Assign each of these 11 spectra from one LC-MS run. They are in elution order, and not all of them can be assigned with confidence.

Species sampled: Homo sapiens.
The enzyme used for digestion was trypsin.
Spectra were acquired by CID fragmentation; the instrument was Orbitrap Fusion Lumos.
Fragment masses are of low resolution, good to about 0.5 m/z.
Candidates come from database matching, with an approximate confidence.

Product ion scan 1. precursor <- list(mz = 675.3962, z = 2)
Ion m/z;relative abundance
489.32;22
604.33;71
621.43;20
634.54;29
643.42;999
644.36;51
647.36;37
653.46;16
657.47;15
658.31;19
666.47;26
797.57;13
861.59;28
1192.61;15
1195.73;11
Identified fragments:
ion	m/z
y5	861.59
b3 +(tmt)-GTT	489.32
y3-NH3	634.54
parent-H2O++	666.47
Best hit: (tmt)-GTTPLM(ox)QK(tmt)
Estimated confidence: toss-up, 60%
Neutral mass: 1348.778 Da

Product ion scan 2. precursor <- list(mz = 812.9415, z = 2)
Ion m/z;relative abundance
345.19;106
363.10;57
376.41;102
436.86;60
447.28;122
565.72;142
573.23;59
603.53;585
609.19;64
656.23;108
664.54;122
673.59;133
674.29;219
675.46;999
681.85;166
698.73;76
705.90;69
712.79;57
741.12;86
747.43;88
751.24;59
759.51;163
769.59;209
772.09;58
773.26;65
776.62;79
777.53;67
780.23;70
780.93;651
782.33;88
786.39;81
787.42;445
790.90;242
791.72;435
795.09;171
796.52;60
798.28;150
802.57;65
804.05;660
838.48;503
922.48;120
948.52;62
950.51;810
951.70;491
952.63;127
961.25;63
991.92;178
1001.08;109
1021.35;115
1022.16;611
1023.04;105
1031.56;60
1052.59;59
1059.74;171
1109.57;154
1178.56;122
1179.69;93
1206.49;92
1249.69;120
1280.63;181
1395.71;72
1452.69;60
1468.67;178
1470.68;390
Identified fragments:
ion	m/z
y1 +K(tmt)	376.41
y2 +A	447.28
y4 +PM	675.46
y5 +Y	838.48
y7 +TI	1052.59
y8 +G	1109.57
y10 +GN	1280.63
b1 +(tmt)-D	345.19
b4 +GNG	573.23
b5 +T	674.29
b6 +I	787.42
b7 +Y	950.51
b9 +PM	1178.56
b10 +A	1249.69
y9-H2O++	603.53
b5-H2O	656.23
a7	922.48
parent-H2O++	804.05
b9 isotope	1179.69
Best hit: (tmt)-DGNGTIYPMAK(tmt)
Estimated confidence: near certain, 99%
Mass error: -0.7 ppm
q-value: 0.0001
Neutral mass: 1623.868 Da

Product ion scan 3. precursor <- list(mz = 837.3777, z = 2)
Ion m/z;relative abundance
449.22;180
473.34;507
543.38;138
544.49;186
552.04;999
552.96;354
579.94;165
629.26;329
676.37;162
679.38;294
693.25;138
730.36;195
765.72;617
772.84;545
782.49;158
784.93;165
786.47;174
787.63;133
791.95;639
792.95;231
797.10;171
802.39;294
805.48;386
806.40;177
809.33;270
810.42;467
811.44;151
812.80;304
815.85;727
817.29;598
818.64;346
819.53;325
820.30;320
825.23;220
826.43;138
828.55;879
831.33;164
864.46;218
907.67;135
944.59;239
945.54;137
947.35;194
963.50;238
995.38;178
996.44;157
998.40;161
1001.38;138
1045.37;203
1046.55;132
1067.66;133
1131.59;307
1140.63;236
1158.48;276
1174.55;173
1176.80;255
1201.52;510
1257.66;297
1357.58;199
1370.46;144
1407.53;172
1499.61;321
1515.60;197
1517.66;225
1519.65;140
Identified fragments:
ion	m/z
y5	676.37
y7 +MG	864.46
y8 +M	995.38
y11 +C(cam)AM	1357.58
b4	679.38
b5 +M	810.42
b7 +MG	998.40
b8 +C(cam)	1158.48
b9 +V	1257.66
b11 +IE	1499.61
a2	449.22
a5	782.49
parent-H2O++	828.55
b5 isotope	811.44
Best hit: (tmt)-SC(cam)AMMMGC(cam)VIER
Estimated confidence: near certain, 99%
Mass error: -1.3 ppm
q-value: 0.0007
Neutral mass: 1672.741 Da

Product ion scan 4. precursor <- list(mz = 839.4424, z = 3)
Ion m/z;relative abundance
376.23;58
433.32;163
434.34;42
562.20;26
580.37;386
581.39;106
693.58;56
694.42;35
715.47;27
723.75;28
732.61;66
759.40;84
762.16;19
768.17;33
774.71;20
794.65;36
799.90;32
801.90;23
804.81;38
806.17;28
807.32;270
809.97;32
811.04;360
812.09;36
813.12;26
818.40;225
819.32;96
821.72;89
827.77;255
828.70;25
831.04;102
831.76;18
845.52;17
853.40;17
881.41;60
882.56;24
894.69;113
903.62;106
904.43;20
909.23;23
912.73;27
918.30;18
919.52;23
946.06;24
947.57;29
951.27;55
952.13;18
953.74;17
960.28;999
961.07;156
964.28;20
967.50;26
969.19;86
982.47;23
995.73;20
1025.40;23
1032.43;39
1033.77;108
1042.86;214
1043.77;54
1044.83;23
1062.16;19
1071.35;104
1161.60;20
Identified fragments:
ion	m/z
y1 +K(tmt)	376.23
y2 +G	433.32
y3 +F	580.37
y4 +I	693.58
b7	919.52
b9 +IE	1161.60
b14++	818.40
b17++ +STI	969.19
b18++ +F	1042.86
b19++ +G	1071.35
b16-H2O++	903.62
b17-H2O++	960.28
b18-H2O++	1033.77
y2 isotope	434.34
y3 isotope	581.39
Best hit: (tmt)-GTLSDSEIETNSATSTIFGK(tmt)
Estimated confidence: very likely, 90%
Mass error: -0.2 ppm
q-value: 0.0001
Neutral mass: 2515.305 Da

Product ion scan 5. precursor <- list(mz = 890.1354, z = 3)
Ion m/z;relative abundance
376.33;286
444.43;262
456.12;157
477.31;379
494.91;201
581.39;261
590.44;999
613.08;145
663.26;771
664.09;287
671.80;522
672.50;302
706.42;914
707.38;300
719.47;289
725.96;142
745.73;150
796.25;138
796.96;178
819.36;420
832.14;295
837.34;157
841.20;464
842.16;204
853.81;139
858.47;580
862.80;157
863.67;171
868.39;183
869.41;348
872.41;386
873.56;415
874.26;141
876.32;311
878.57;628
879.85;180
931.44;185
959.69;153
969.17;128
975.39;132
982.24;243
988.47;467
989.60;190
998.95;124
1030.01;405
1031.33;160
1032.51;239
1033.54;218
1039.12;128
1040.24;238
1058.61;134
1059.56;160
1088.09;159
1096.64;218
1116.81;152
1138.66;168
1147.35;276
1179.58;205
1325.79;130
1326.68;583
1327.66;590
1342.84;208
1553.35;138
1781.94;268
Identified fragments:
ion	m/z
y1 +K(tmt)	376.33
y2 +T	477.31
y3 +I	590.44
y4 +E	719.47
y6++ +PA	444.43
y7 +T	988.47
y7++	494.91
y8 +A	1059.56
y9 +G	1116.81
y11 +PE	1342.84
y11++	671.80
y12++ +F	745.73
y13++ +M(ox)	819.36
y16++ +PTQ	982.24
b4	706.42
b7 +PTQ	1032.51
b8 +M(ox)	1179.58
b9 +F	1326.68
b13++	841.20
b14 +T	1781.94
b16++ +PA	975.39
b17++ +E	1040.24
b18++ +I	1096.64
b19++ +T	1147.35
b13-H2O++	832.14
b4 isotope	707.38
y7 isotope	989.60
b9 isotope	1327.66
Best hit: (tmt)-FSELPTQM(ox)FPEGATPAEITK(tmt)
Estimated confidence: near certain, 99%
Mass error: -1.0 ppm
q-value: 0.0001
Neutral mass: 2667.384 Da

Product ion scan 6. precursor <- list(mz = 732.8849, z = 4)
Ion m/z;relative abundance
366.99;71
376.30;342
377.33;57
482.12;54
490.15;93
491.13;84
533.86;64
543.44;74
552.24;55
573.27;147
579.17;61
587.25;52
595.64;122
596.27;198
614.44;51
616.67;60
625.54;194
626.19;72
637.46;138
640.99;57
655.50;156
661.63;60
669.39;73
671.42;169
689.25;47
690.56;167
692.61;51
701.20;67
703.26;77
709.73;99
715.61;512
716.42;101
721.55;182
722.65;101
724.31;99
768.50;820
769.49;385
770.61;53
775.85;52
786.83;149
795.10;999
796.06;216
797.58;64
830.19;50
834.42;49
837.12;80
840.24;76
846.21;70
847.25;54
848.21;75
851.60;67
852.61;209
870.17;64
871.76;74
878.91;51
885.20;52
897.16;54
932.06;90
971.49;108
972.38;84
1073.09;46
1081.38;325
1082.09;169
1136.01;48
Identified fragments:
ion	m/z
y1 +K(tmt)	376.30
y12++	795.10
y13++ +L	851.60
y17++	1081.38
b5	655.50
b6 +I	768.50
b15++	870.17
b5-H2O	637.46
y1 isotope	377.33
b6 isotope	769.49
Best hit: (tmt)-VGAPTIPDSC(cam)LPLGMSQEDNQLK(tmt)
Estimated confidence: very likely, 90%
Mass error: -1.1 ppm
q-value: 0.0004
Neutral mass: 2927.510 Da

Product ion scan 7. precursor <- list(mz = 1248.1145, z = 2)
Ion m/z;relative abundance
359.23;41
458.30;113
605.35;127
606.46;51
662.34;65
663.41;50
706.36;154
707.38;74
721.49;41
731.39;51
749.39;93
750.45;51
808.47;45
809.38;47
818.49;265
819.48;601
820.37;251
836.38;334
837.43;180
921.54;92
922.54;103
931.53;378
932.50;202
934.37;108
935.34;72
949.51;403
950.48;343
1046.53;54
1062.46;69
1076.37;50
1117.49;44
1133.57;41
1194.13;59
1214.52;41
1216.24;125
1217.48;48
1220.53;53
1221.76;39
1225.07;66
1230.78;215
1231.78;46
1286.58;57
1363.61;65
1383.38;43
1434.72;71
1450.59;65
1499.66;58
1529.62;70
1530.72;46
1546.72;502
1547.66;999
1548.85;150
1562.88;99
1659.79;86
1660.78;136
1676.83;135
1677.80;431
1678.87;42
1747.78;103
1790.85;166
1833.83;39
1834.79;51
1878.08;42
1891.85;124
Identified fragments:
ion	m/z
y6	706.36
y7 +I	819.48
y8 +D	934.37
y9 +Q	1062.46
y13	1546.72
y14 +L	1659.79
y16 +SS	1833.83
b1 +(tmt)-E	359.23
b2 +V	458.30
b3 +F	605.35
b4 +G	662.34
b5 +S	749.39
b6 +S	836.38
b7 +L	949.51
b8 +P	1046.53
b9 +S	1133.57
b13	1676.83
y13-NH3	1529.62
b5-H2O	731.39
b6-H2O	818.49
b7-H2O	931.53
a5	721.49
a6	808.47
a7	921.54
b3 isotope	606.46
y6 isotope	707.38
b5 isotope	750.45
y7 isotope	820.37
b6 isotope	837.43
b7-H2O isotope	932.50
y8 isotope	935.34
y13-NH3 isotope	1530.72
y16 isotope	1834.79
Best hit: (tmt)-EVFGSSLPSNWQDISLEDSR
Estimated confidence: near certain, 99%
Mass error: -1.4 ppm
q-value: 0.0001
Neutral mass: 2494.214 Da

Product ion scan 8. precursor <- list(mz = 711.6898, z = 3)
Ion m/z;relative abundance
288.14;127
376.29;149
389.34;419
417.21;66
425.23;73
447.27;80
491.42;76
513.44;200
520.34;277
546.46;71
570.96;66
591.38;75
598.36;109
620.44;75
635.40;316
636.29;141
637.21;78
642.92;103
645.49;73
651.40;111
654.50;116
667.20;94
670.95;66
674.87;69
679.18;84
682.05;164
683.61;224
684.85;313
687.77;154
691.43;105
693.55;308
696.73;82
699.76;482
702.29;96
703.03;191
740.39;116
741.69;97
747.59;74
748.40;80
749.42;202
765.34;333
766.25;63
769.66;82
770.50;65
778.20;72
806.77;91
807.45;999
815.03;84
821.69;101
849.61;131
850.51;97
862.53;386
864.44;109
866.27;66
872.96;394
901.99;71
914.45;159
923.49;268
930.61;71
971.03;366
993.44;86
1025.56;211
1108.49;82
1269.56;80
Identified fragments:
ion	m/z
y2 +IR	288.14
y3 +T	389.34
y4 +M	520.34
y5 +M	651.40
y6 +N	765.34
y7 +V	864.44
y8 +E	993.44
y9 +D	1108.49
b4	749.42
b5 +L	862.53
b6 +Y	1025.56
b6++	513.44
b7++ +D	570.96
b8 +E	1269.56
b8++	635.40
b9++ +V	684.85
b11++ +NM	807.45
b12++ +M	872.96
b13++ +T	923.49
b13-H2O++	914.45
b14-H2O++	971.03
y6 isotope	766.25
Best hit: (tmt)-IYDQLYDEVNMMTIR
Estimated confidence: near certain, 99%
Mass error: -0.4 ppm
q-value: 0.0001
Neutral mass: 2132.048 Da

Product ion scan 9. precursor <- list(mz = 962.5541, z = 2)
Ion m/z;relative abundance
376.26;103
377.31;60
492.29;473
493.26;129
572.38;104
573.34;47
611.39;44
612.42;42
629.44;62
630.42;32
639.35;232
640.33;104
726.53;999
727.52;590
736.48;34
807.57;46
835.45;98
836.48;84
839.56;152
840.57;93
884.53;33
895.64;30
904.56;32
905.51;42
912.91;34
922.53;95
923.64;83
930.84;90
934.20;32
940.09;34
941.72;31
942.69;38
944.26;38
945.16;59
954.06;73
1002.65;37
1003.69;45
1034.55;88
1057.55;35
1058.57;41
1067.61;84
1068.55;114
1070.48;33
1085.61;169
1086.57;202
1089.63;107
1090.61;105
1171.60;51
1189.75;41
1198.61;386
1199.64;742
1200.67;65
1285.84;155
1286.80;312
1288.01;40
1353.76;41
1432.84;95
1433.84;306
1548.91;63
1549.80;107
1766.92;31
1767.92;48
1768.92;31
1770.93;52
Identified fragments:
ion	m/z
y1 +K(tmt)	376.26
y3 +PV	572.38
y4 +G	629.44
y5 +P	726.53
y6 +L	839.56
y7 +Y	1002.65
y8 +S	1089.63
y10 +PV	1285.84
y11 +F	1432.84
b2 +(tmt)-FD	492.29
b3 +F	639.35
b4 +P	736.48
b5 +V	835.45
b6 +S	922.53
b7 +Y	1085.61
b8 +L	1198.61
b12	1548.91
b6-H2O	904.56
b6-NH3	905.51
b7-H2O	1067.61
b7-NH3	1068.55
a5	807.57
a7	1057.55
b2 isotope	493.26
y3 isotope	573.34
y4 isotope	630.42
b3 isotope	640.33
y5 isotope	727.52
y6 isotope	840.57
Best hit: (tmt)-FDFPVSYLPGPVK(tmt)
Estimated confidence: near certain, 99%
Mass error: +1.3 ppm
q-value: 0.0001
Neutral mass: 1923.094 Da

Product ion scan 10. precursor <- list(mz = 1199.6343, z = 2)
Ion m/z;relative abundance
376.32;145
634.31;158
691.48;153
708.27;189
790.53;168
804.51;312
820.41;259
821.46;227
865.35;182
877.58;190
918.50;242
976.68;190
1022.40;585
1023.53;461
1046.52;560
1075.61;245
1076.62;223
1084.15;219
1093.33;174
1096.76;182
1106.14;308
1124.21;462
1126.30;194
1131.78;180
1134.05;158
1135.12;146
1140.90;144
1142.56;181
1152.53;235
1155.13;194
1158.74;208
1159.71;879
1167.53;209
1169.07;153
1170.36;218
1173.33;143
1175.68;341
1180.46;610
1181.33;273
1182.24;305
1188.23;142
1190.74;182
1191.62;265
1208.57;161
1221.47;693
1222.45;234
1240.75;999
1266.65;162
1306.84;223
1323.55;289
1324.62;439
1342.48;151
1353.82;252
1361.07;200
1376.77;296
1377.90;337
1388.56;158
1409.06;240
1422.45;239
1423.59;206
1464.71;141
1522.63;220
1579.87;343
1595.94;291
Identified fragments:
ion	m/z
y1 +K(tmt)	376.32
y5	790.53
y6 +S	877.58
y7 +V	976.68
y8 +V	1075.61
y11 +ADD	1376.77
b6	820.41
b8 +SD	1022.40
b10 +AD	1208.57
b11 +D	1323.55
b8 isotope	1023.53
Best hit: (tmt)-DGGTFISDADDVVSAMIVK(tmt)
Estimated confidence: very likely, 90%
Mass error: +1.6 ppm
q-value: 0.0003
Neutral mass: 2397.254 Da

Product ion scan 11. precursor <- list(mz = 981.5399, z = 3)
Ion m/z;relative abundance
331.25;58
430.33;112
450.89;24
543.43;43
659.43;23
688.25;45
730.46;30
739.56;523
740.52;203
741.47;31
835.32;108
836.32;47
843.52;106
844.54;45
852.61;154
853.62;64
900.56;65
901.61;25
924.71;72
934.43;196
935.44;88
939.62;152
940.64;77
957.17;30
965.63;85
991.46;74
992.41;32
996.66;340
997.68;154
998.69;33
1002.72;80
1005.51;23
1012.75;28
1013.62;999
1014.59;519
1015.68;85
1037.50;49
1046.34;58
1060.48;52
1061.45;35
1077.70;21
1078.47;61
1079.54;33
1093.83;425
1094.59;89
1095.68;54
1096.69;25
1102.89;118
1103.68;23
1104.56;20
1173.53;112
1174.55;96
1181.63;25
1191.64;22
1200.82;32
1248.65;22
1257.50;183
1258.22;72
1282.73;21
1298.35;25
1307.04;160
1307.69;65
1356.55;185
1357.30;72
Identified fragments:
ion	m/z
y3 +VGR	331.25
y4 +V	430.33
y5 +I	543.43
y7 +PV	739.56
y8 +L	852.61
y9 +S	939.62
y10 +G	996.66
y18++	965.63
y25++	1307.69
b4	659.43
b5 +A	730.46
b6 +L	843.52
b7 +G	900.56
b8 +I	1013.62
b10 +PA	1181.63
b11 +T	1282.73
b15++	924.71
b17++ +VG	1002.72
b19++ +SL	1102.89
b21++ +PV	1200.82
b22++ +I	1257.50
b23++ +V	1307.04
b24++ +V	1356.55
y11-H2O	1077.70
b19-H2O++	1093.83
b21-H2O++	1191.64
y7 isotope	740.52
b6 isotope	844.54
y8 isotope	853.62
b7 isotope	901.61
y9 isotope	940.64
y10 isotope	997.68
b8 isotope	1014.59
Best hit: (tmt)-VMAQALGIPATEC(cam)EFVGSLPVIVVGR
Estimated confidence: near certain, 99%
Mass error: +0.2 ppm
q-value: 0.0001
Neutral mass: 2941.598 Da